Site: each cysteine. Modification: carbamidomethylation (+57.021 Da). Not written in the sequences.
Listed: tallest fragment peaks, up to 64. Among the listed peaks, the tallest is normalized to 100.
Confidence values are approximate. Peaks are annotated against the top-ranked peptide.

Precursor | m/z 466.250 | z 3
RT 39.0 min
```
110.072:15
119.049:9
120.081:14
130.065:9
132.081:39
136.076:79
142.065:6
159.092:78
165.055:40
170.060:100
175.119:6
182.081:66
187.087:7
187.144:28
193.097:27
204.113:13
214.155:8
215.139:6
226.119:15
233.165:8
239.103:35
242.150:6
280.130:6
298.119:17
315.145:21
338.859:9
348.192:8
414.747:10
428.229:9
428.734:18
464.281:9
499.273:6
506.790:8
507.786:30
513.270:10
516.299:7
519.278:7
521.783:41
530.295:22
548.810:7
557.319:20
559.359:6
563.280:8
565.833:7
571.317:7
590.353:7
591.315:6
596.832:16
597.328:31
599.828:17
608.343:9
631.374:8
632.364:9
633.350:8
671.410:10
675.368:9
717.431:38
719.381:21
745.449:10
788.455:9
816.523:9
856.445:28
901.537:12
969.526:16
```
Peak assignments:
182.081 → y1+
239.103 → y2+
563.280 → y5+
719.381 → y6+
856.445 → y7+
969.526 → y8+
315.145 → b2+
428.229 → b3+
530.295 → b8++
608.343 → b10++
597.328 → y10-NH3++
298.119 → b2-NH3+
521.783 → b8-NH3++
571.317 → b9-NH3++
599.828 → b10-NH3++
214.155 → int QL-CO
226.119 → int PQ
242.150 → int QL
519.278 → int HRPQ
110.072 → H immonium
136.076 → Y immonium
159.092 → W immonium
Possible peptides:
  WQLLHRPQVGY, 0.90
Elemental formula: C66H97N19O15; Bond coverage: 8 of 10; Protein match: Thrombospondin-3 (THBS3, P49746); Position in protein: 879-889; Taxon: Homo sapiens

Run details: Species of origin: Homo sapiens. The method of fragmentation was HCD.